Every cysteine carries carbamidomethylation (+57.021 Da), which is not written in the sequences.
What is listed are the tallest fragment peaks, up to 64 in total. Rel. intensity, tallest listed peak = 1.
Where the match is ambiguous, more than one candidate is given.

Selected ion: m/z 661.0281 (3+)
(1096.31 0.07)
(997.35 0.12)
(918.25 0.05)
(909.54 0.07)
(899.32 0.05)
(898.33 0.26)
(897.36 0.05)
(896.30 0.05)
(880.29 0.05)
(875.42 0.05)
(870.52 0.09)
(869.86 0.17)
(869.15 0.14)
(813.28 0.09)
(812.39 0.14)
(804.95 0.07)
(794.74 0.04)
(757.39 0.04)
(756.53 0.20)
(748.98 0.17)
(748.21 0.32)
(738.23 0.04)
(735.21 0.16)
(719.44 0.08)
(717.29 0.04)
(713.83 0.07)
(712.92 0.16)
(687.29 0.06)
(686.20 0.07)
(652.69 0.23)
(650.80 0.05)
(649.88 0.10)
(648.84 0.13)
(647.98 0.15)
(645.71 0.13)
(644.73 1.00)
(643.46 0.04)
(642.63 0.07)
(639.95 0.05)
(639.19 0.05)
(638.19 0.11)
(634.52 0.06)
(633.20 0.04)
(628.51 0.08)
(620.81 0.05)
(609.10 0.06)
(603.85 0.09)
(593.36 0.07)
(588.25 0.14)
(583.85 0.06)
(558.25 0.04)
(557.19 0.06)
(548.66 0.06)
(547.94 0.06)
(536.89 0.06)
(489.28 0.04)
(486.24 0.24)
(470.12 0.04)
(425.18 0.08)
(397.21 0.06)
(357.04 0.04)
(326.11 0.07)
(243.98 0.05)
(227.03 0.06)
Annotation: 227.03 = b2-NH3 | 357.04 = b3 | 470.12 = b4 | 486.24 = y4 | 557.19 = y5 | 583.85 = b10(2+) | 593.36 = y10(2+) | 712.92 = b12(2+) | 748.21 = b13(2+) | 756.53 = y13(2+) | 869.86 = y15(2+) | 909.54 = b8
Top candidate: DQLIVNLLKEEQ(+0.98)APQNK
Confidence: 0.85
Mods: deamidation on Q12
Theoretical neutral mass: 1980.0528 Da
Precursor mass error: +4.9 ppm
Intensity explained: 22%
Cleavages seen: 8 of 16
Precursor neutral mass: 1980.062 Da
Order not fixed by the main ion series: D1-Q2, V5-L7, K9-E10, E11-Q12, P14-K17

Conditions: Protein digestion was performed with trypsin. Fragmentation method: CID. Fragment masses are of low resolution, good to about 0.5 m/z.